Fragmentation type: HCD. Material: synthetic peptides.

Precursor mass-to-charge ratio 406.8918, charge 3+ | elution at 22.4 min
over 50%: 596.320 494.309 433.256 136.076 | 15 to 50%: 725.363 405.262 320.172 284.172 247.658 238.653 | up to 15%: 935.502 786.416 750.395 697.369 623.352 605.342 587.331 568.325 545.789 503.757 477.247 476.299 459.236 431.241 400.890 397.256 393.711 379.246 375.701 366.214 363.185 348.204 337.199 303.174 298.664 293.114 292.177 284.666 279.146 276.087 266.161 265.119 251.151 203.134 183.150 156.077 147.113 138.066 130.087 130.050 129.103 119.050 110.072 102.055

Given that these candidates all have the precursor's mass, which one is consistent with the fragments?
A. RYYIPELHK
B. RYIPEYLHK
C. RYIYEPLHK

Answer: C

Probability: 0.99
Annotated peaks: 147.11 is y1 +K | 284.17 is y2 +H | 397.26 is y3 +L | 494.31 is y4 +P | 247.66 is y4²⁺ | 623.35 is y5 +E | 786.42 is y6 +Y | 393.71 is y6²⁺ | 320.17 is b2 +RY | 433.26 is b3 +I | 596.32 is b4 +Y | 298.66 is b4²⁺ | 725.36 is b5 +E | 363.19 is b5²⁺ | 935.50 is b7 +PL | 129.10 is y1-H2O | 130.09 is y1-NH3 | 266.16 is y2-H2O | 379.25 is y3-H2O | 476.30 is y4-H2O | 605.34 is y5-H2O | 303.17 is y5-H2O²⁺ | 292.18 is a2 | 405.26 is a3 | 568.33 is a4 | 697.37 is a5 | 400.89 is prec-H2O³⁺ | 251.15 is int LH | 265.12 is int YE-CO | 293.11 is int YE | 348.20 is int PLH | 477.25 is int EPLH | 102.06 is immonium E | 110.07 is immonium H | 136.08 is immonium Y